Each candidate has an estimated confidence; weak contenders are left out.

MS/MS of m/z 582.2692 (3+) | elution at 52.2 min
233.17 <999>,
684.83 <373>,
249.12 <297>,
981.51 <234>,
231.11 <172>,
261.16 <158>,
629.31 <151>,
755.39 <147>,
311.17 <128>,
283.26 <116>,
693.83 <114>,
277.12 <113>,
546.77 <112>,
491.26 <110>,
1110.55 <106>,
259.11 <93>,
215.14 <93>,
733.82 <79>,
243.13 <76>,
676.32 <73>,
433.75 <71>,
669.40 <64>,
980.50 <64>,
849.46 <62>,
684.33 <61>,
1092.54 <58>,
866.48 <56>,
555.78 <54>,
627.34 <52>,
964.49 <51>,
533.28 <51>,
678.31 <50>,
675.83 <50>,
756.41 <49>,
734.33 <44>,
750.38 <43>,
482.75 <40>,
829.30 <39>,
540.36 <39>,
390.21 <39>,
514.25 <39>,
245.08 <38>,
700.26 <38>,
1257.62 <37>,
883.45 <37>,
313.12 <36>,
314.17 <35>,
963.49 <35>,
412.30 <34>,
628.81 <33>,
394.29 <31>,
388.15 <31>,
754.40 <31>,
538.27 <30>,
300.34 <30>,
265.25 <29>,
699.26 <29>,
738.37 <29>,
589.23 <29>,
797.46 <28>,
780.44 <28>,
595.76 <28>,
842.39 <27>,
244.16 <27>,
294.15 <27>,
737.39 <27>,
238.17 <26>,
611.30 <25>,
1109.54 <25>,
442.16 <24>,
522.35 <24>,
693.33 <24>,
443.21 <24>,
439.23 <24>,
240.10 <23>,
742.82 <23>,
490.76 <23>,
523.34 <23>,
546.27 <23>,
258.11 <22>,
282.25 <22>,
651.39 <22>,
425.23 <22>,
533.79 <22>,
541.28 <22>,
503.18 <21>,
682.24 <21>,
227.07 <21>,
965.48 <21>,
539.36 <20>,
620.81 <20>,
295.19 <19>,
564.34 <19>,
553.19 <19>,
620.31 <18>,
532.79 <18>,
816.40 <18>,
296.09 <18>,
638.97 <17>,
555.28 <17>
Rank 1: FIEFEDS[Phospho]QEQEK[Label:2H(4)]K[Label:2H(4)] - near certain, 99%
Mods: phosphorylation on S7, a SILAC label on K12 and a SILAC label on K13
Formula: C73H102[2H]8N17O30P
Matched intensity: 56%
Bonds covered: 7 of 12
Protein match: C-Jun-amino-terminal kinase-interacting protein 4 (SPAG9, O60271)
Location: 103-115
Species: Homo sapiens
Precursor neutral mass: 1743.786 Da
Residues the ladder does not order: F1-I2, F4-S7
Identified fragments: internal IE-CO 215.14; internal ED-H2O 227.07; a2 233.17; internal QE-H2O 240.10; internal IE 243.13; internal ED 245.08; internal EF-CO 249.12; internal QE 258.11; internal EF-H2O 259.11; b2 261.16; y2-H2O 265.25; internal EF 277.12; y2 283.26; b3 390.21; y3-H2O 394.29; y3 412.30; y7-H3PO4++ 433.75; y8-H3PO4++ 491.26; y4-H2O 522.35; y4-NH3 523.34; y4 540.36; y9-H3PO4++ 555.78; y9-H2O++ 595.76; y10-H3PO4++ 629.31; y5-H2O 651.39; y5 669.40; y10++ 678.31; y11-H3PO4++ 693.83; y11-H2O++ 733.82; y11++ 742.82; y12-H3PO4++ 750.38; y6-NH3 780.44; y6 797.46; y7-H3PO4 866.48; y8-H3PO4 981.51; y9-H3PO4 1110.55; y10-H3PO4 1257.62

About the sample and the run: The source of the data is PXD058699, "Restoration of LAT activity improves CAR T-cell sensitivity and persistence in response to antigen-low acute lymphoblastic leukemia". Sample origin: Homo sapiens. Sample conditions: strain: Jurkat (CD22BBz CAR clone) co-incubated with NALM6; material: cells; time: 15 min co-incubation; extract: phosphopeptides (TiO2 and Fe-NTA enrichment); fraction: high pH fraction 6. Enzymatic digestion was performed using trypsin. Instrument: Q Exactive HF-X; fragmentation: HCD.